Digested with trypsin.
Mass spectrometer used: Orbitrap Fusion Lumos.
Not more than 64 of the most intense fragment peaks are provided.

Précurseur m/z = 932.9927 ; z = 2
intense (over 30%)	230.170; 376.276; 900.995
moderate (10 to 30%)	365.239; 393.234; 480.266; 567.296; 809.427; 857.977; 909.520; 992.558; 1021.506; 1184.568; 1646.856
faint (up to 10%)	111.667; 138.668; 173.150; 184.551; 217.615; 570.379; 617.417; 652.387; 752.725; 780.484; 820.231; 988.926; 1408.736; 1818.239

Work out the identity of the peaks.
376.276 -> y_1 +K(+229.16), 617.417 -> y_3 +LQ, 780.484 -> y_4 +Y, 909.520 -> y_5 +E, 393.234 -> b_1 +(+229.16)-Y, 480.266 -> b_2 +S, 567.296 -> b_3 +S, 809.427 -> b_5 +LE, 992.558 -> y_6-CH4SO, 1021.506 -> b_7-CH4SO, 1184.568 -> b_8-CH4SO, 365.239 -> a_1, 900.995 -> parent-CH4SO++, 230.170 -> cleaved tag

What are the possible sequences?
(+229.16)-YSSLEM(+15.99)EYLQK(+229.16)
P(correct): 99%

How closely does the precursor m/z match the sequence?
The theoretical value, m/z 932.9920, yields a relative error of +0.8 ppm.

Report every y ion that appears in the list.
y1, y3, y4 and y5.